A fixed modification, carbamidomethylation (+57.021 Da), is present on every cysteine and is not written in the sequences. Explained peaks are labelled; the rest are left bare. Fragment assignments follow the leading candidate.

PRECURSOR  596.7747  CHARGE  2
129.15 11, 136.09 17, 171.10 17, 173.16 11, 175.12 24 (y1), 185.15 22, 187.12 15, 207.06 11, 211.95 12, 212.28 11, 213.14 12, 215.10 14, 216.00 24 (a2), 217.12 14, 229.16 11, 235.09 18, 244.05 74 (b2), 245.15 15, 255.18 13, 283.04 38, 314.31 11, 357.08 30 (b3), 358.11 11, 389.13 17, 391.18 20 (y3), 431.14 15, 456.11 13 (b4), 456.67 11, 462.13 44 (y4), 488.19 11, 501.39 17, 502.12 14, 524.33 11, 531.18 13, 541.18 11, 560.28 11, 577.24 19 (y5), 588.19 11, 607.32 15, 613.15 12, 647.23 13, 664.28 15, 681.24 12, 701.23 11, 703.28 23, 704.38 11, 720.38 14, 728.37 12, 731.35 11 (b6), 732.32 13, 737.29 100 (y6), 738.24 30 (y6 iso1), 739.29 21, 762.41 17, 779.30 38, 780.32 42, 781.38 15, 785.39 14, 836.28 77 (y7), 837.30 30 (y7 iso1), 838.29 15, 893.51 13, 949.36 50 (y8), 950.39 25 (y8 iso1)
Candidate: GWLVCDASER (0.99)
Monoisotopic mass: 1191.5343 Da
Intensity explained: 43%
Cleavages seen: 7 of 9
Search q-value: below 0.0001
Protein's organism: Trichodesmium erythraeum
Order taken from the database: G1-W2, S8-E9

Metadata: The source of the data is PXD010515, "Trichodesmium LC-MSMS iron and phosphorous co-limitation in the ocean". The sample was prepared from Trichodesmium erythraeum IMS101. Experimental condition: strain: IMS101. Peptides were generated by digestion with trypsin. MS/MS acquired on Orbitrap Fusion. Fragment masses are of low resolution, good to about 0.5 m/z.